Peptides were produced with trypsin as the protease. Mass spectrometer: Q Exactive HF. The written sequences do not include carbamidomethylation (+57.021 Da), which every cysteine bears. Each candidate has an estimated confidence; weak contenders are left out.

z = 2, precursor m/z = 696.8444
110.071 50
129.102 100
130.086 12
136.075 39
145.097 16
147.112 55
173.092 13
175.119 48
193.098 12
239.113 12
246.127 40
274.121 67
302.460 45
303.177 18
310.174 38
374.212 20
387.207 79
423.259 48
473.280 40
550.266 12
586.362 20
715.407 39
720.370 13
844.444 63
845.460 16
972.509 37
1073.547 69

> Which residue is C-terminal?
R = arginine.

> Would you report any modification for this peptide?
Yes; oxidation on M3.

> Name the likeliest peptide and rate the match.
TAM[+15.9949]TQEEIVAGAR
Reliability: 99%

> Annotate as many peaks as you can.
a2: 145.097
b2: 173.092
y1: 175.119
y3: 303.177
y4: 374.212
y5: 473.280
y6: 586.362
y7: 715.407
y8: 844.444
y9: 972.509
y10: 1073.547

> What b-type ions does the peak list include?
b2.

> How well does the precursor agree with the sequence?
Calc. m/z 696.8430, error +2.0 ppm.

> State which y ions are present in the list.
y1, y3, y4, y5, y6, y7, y8, y9 and y10.

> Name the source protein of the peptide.
Kinesin light chain (A0A7M7QF02), residues 25 to 37; number of other genes with the same peptide: 12.